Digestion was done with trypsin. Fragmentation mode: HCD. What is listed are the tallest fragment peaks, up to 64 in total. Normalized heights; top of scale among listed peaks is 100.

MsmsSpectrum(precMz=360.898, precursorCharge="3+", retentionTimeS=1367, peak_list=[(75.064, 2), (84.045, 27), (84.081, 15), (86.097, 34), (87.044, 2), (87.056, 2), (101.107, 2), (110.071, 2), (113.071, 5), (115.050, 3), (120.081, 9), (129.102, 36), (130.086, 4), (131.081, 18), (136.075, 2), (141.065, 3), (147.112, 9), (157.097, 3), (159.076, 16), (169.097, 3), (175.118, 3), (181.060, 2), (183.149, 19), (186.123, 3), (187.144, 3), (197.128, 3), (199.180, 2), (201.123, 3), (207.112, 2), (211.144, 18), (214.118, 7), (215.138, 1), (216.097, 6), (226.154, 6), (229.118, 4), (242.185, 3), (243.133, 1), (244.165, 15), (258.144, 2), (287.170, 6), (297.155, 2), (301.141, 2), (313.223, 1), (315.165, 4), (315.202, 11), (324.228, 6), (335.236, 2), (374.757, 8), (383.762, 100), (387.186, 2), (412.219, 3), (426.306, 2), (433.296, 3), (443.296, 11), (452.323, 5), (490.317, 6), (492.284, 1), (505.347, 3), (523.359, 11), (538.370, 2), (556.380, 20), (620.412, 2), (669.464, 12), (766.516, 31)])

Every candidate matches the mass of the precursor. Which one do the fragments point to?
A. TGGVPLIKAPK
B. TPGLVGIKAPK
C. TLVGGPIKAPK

A
Counting the matched b and y ions gives 15 for A, 6 for B and 7 for C.

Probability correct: 0.99
Peaks accounted for:
* 84.081 = Imm-K-NH3
* 86.097 = Imm-L/I
* 87.056 = int(GG-CO)
* 101.107 = Imm-K
* 115.050 = int(GG)
* 129.102 = y1-H2O
* 130.086 = y1-NH3
* 131.081 = a2
* 141.065 = b2-H2O
* 147.112 = y1
* 157.097 = int(GV)
* 159.076 = b2
* 169.097 = int(AP)
* 183.149 = int(PL-CO)
* 197.128 = int(VP)
* 211.144 = int(PL)
* 214.118 = int(GGV)
* 216.097 = b3
* 226.154 = y2-H2O
* 242.185 = int(IK)
* 244.165 = y2
* 287.170 = a4
* 297.155 = b4-H2O
* 313.223 = int(IKA)
* 315.165 = b4
* 315.202 = y3
* 324.228 = int(PLI)
* 335.236 = y6^2+
* 383.762 = y7^2+
* 412.219 = b5
* 426.306 = int(LIKA)
* 433.296 = y8^2+
* 443.296 = y4
* 452.323 = int(PLIK)
* 490.317 = y10^2+
* 523.359 = int(PLIKA)
* 556.380 = y5
* 620.412 = int(PLIKAP)
* 669.464 = y6
* 766.516 = y7